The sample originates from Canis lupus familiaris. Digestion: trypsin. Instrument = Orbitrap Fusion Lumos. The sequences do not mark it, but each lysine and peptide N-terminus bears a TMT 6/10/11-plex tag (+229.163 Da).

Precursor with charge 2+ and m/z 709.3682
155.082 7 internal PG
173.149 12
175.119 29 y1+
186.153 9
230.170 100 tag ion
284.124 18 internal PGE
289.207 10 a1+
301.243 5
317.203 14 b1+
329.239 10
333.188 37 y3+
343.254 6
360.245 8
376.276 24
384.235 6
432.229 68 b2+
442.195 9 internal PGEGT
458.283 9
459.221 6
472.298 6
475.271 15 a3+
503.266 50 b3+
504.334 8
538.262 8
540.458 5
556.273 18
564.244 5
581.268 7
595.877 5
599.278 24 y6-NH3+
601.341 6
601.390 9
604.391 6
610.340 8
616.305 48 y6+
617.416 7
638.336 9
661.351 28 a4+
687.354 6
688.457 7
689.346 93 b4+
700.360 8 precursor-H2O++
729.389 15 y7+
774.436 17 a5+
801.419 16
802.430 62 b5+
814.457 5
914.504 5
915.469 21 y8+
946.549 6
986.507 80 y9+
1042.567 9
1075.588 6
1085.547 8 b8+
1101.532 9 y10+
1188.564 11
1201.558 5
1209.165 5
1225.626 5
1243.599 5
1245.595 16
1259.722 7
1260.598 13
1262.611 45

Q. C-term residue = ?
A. That is arginine (R).

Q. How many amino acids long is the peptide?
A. The peptide has 11 residues.

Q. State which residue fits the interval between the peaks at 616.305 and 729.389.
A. Observed 113.084, residue mass 113.084, matched to leucine or isoleucine (L/I).

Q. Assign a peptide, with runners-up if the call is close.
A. SDAWLPGEGTR (confidence 99%)

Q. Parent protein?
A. Trafficking protein particle complex subunit 12 (TRAPPC12, A0A8C0NN66), residues 358 to 368; number of other genes with the same peptide: 2.

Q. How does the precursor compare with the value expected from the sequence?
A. The m/z should be 709.3673 in theory, so the error is +1.3 ppm.

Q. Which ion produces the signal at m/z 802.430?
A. Ion b5+ is the peak at m/z 802.430: the first 5 residues (SDAWL), charge 1+.

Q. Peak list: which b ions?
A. b1, b2, b3, b4, b5 and b8.